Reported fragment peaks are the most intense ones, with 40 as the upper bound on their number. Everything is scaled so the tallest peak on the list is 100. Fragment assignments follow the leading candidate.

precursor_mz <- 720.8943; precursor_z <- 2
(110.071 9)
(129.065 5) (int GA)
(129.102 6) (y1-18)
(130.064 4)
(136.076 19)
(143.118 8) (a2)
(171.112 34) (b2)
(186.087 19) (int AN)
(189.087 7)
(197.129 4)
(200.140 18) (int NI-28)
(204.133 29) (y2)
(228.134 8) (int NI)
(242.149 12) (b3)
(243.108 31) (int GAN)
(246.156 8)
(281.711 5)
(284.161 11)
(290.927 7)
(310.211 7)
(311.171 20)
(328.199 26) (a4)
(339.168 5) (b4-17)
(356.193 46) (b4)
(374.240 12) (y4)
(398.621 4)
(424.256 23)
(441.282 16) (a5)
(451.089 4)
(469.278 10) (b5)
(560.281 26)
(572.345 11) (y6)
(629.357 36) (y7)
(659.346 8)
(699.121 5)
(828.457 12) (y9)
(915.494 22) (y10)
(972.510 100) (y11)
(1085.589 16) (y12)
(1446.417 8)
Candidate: LGANIGSAQGPTGLGK (prob. 99%)
PTMs: none
Elemental formula: C61H105N19O21
Calculated monoisotopic mass: 1439.7732 Da
Share of listed intensity explained: 73%
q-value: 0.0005
Precursor neutral mass: 1439.774 Da
Stretches of unproven order: L1-G2, A8-Q9, P11-T12, G13-L14, G15-K16

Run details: organism=Synechococcus elongatus PCC 7942 = FACHB-805. Sample details: strain: PCC 7942; material: cells; genotype: sucrose export strain (CscB-SPS); extract: streptavidin-enriched biotinylated proteins; comparison: NblS-APEX2 bait versus parent strain without fusion. The proteins had been digested by trypsin. Acquired on Q Exactive. Fragment m/z values are singly charged equivalents where a charge could be assigned, and as recorded otherwise.